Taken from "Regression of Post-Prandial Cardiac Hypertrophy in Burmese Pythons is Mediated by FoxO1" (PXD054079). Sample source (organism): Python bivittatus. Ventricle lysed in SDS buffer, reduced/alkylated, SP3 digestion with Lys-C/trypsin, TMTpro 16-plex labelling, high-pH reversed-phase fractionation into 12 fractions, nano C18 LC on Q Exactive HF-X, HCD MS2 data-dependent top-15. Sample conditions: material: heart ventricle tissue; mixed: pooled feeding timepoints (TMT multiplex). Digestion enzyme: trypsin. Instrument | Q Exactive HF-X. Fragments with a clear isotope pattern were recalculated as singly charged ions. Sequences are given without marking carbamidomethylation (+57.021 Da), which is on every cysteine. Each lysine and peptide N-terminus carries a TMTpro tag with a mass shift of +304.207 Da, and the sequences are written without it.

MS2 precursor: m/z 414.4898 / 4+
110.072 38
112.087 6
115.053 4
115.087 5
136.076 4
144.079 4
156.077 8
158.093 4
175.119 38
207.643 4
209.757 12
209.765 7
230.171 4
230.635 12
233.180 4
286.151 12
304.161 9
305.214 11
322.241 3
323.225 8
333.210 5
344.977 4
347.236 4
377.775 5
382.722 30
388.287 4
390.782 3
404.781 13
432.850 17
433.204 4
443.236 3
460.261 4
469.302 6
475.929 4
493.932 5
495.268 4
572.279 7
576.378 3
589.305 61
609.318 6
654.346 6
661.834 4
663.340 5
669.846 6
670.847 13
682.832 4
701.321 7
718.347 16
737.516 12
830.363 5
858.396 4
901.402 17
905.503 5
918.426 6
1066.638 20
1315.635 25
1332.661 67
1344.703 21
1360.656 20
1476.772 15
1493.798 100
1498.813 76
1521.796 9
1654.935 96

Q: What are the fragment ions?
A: 175.119 -> y1 +R | 304.161 -> y2 +E | 460.261 -> y3 +R | 230.635 -> y3++ | 589.305 -> y4 +E | 718.347 -> y5 +E | 918.426 -> y7 +AE | 737.516 -> b1 +K | 404.781 -> b2++ +A | 469.302 -> b3++ +E | 1066.638 -> b4 +E | 158.093 -> y1-NH3 | 286.151 -> y2-H2O | 443.236 -> y3-NH3 | 572.279 -> y4-NH3 | 701.321 -> y5-NH3 | 830.363 -> y6-NH3 | 901.402 -> y7-NH3 | 1654.935 -> prec | 112.087 -> imm R-NH3 | 305.214 -> whole tag

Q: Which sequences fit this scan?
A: KAEEERER (99%)

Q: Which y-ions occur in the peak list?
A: y1, y2, y3, y4, y5 and y7.

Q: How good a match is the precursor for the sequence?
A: Using the theoretical m/z of 414.4897, one obtains an error of +0.3 ppm.

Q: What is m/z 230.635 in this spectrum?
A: m/z 230.635 represents y3++, namely the last 3 residues (RER), charge 2+.

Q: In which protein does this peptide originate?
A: Caldesmon isoform X1 (CALD1, A0A9F5IH12), residues 303 to 310.